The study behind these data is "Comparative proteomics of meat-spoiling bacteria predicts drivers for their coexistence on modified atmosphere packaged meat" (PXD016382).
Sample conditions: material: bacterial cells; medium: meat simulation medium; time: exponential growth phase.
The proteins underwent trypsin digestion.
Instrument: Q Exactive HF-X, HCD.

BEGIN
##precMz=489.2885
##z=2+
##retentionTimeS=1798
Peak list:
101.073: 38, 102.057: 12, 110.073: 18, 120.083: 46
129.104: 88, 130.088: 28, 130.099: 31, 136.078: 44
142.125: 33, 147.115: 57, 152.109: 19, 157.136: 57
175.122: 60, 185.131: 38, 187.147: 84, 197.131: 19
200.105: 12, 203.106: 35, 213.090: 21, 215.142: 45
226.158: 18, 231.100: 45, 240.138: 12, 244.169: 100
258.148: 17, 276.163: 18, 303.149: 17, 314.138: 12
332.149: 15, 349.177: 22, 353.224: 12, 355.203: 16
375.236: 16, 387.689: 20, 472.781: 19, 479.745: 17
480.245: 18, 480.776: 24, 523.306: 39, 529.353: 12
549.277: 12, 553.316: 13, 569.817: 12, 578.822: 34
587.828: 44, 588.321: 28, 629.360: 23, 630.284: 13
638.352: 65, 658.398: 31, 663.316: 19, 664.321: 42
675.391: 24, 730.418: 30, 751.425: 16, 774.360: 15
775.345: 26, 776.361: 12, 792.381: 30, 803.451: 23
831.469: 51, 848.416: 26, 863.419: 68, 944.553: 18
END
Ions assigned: 101.07 (imm Q); 102.06 (imm E); 136.08 (imm Y); 175.12 (y1); 303.15 (b2-NH3); 480.78 (precursor-NH3²⁺); 529.35 (y4); 658.40 (y5); 675.39 (b5); 803.45 (b6)
Putative peptide: YRELIQR
Estimated confidence: 0.90
Competing matches: -
Elemental formula: C43H72N14O12 | Calculated monoisotopic mass: 976.5454 Da | Precursor mass error: +17.4 ppm | Bonds covered: 4 of 6 | Neutral mass: 976.562 Da